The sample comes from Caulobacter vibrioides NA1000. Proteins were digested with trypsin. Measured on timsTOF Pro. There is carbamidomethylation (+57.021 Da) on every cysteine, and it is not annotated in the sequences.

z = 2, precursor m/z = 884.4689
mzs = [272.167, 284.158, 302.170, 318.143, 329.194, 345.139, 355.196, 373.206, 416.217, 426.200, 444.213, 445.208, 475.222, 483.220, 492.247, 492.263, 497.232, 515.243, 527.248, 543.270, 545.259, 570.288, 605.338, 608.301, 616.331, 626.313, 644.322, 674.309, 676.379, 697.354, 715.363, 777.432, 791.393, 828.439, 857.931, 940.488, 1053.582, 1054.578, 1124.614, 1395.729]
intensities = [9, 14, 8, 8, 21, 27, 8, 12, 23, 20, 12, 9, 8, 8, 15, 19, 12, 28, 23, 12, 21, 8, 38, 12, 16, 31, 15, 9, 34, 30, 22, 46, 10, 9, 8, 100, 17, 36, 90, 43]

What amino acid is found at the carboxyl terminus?
Residue: arginine (R).

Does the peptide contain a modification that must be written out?
No modification to report.

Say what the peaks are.
272.17 → y2
329.19 → y3
492.26 → y4
605.34 → y5
676.38 → y6
777.43 → y7
940.49 → y8
1053.58 → y9
1124.61 → y10
1395.73 → y13
302.17 → b3
373.21 → b4
545.26 → b6
644.32 → b7
715.36 → b8
828.44 → b9
475.22 → y4-NH3
284.16 → b3-H2O
355.20 → b4-H2O
527.25 → b6-H2O
626.31 → b7-H2O
697.35 → b8-H2O
616.33 → a7
318.14 → YGP internal
345.14 → TAGD internal

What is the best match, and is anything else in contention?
{"TVTAGDVALYTALYGPR": "99%"}

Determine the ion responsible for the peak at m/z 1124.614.
At m/z 1124.614 the ion is y10, which denotes the last 10 residues (ALYTALYGPR), charge 1+.

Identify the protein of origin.
Dehydrogenase with MaoC-like domain/dehydrogenase with MaoC-like domain (CCNA_03771, A0A0H3CE00), residues 26 to 42.

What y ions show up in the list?
y2, y3, y4, y5, y6, y7, y8, y9, y10 and y13.